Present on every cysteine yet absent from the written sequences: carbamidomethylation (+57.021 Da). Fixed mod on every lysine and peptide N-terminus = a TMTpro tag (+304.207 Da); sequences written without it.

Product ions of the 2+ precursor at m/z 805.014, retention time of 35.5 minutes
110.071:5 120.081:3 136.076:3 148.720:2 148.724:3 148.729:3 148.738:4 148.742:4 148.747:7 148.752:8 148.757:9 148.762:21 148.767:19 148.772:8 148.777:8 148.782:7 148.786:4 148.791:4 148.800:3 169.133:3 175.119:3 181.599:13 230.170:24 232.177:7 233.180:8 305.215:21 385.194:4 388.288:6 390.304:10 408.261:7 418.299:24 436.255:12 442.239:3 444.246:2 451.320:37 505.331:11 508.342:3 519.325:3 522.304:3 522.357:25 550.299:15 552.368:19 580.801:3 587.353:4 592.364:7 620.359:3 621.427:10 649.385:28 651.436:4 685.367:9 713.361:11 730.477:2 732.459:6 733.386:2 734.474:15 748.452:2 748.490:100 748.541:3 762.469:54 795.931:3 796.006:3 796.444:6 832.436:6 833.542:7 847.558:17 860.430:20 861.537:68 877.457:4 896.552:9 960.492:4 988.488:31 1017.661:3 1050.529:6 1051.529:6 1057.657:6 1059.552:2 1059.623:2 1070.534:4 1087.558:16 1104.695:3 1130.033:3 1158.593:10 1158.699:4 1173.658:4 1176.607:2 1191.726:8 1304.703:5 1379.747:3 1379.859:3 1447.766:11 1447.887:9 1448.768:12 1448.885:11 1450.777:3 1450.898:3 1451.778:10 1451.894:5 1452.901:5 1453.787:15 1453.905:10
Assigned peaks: whole tag at 305.22; a1 at 390.30; b1 at 418.30; y1 at 451.32; b2 at 505.33; y2 at 552.37; b3 at 592.36; b4 at 649.39; y3 at 651.44; y4-H2O at 730.48; a5 at 734.47; y4 at 748.49; b5 at 762.47; precursor-H2O^2 at 796.01; a6 at 833.54; y5 at 847.56; b6 at 861.54; y7 at 1017.66; b8 at 1057.66; y8 at 1104.70; b9 at 1158.70; y9 at 1191.73
Top candidate: LSSGIVPVTK
Estimated confidence: 99%
Other possibilities: none
Modifications: only the fixed ones
Molecular formula: C61[13C]14H131N13[15N]4O20
Theoretical neutral mass: 1608.0107 Da
Backbone bonds with an ion: 9 of 9
Source protein: Phostensin (Ppp1r18, Q8BQ30)
Location: 283-292
Taxon: Mus musculus

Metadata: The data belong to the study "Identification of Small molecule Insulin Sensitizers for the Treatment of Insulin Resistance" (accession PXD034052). Sampled organism(s): Mus musculus. Sample conditions: multiplex: pooled TMTpro-16plex channels of mixed experimental conditions. Proteins were digested with trypsin. Fragmentation was carried out by HCD, with Orbitrap Eclipse as the instrument.